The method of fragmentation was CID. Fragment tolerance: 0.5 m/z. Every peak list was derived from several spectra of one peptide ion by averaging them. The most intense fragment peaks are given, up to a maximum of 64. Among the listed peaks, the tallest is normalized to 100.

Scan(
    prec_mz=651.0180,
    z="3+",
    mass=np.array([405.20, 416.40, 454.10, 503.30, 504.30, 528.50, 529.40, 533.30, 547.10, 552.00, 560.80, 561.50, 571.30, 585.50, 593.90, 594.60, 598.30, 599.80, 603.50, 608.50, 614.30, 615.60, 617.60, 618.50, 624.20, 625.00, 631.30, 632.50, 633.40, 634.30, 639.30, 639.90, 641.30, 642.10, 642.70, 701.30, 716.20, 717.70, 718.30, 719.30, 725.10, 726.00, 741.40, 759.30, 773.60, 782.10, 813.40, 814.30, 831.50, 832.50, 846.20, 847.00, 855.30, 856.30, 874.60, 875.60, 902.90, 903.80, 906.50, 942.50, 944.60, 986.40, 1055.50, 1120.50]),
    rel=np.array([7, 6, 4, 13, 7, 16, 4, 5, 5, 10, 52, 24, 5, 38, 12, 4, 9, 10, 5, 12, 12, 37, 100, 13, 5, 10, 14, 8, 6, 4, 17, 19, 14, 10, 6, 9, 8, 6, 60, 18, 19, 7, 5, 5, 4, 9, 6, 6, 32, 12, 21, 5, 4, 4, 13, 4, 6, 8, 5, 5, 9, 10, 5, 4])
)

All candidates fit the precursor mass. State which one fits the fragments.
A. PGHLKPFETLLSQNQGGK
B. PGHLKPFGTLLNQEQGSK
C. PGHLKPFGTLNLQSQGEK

A fits best. Matched b and y fragment ions: 20 for A, 5 for B and 5 for C.

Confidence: 0.99
Peak assignments: 405.20: b(4)+, 503.30: y(5)+, 533.30: b(5)+, 552.00: b(10)-H2O++, 560.80: b(10)++, 599.80: y(16)+++, 608.50: b(11)-H2O++, 614.30: y(6)-NH3+, 617.60: b(11)++, 631.30: y(6)+, 718.30: y(7)+, 719.30: y(7)+ 13C, 725.10: b(13)++, 782.10: b(14)++, 813.40: y(8)-H2O+, 831.50: y(8)+, 832.50: y(8)+ 13C, 846.20: b(15)++, 874.60: b(16)++, 902.90: b(17)++, 906.50: b(8)+, 944.60: y(9)+, 1120.50: b(10)+